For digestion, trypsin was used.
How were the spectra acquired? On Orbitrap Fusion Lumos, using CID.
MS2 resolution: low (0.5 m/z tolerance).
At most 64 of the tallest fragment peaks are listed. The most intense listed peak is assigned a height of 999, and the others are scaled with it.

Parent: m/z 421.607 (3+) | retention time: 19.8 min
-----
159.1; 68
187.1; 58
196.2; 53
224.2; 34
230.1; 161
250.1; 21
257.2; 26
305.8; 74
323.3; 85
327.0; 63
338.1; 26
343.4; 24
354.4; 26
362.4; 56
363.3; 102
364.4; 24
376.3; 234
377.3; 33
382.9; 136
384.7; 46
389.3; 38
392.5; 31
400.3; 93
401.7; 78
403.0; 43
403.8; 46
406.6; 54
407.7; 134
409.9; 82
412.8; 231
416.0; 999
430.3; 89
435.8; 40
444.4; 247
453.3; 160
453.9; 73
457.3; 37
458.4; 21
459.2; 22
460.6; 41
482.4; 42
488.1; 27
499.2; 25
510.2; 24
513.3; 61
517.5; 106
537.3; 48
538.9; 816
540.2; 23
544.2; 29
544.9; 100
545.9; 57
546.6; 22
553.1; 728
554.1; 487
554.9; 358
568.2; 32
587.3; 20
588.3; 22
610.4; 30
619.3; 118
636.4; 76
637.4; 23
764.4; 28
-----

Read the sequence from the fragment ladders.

The precursor at m/z 421.607 with charge 3+ has a neutral mass of 1261.799 Da.

The y series goes from the C-terminus, and its starting value is water plus a proton (19.018):
y1 376.3: +357.3 = K(+229.16)
y2 513.3: +137.0 = H
y3 610.4: +97.1 = P
y5 764.4: +154.0 = maybe G + P; order not shown
Remaining mass between the last y ion and MH+: 498.4 = maybe L/I + R, after taking off the terminal +229.16; order not shown

b ladder, read from the N-terminal end, beginning with a proton (1.007):
b1 343.4: +342.4 = L/I with the terminal +229.16
b2 499.2: +155.8 = R

Result: [+229.1629]-LR{154.0}PHK[+229.1629], incomplete where a mass is shown. Any L could be I.

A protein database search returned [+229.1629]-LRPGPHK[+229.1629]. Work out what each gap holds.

154.0 = PG (calculated 154.074)
Total: 1261.802 Da calculated, 1261.799 Da from the precursor.

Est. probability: 90%
Marked peaks:
ion	m/z
b1	343.4
y1	376.3
y1 M+1	377.3
y5^2+	382.9
prec-H2O^3+	416.0
b6^2+	444.4
b2	499.2
y2	513.3
y3	610.4
y5	764.4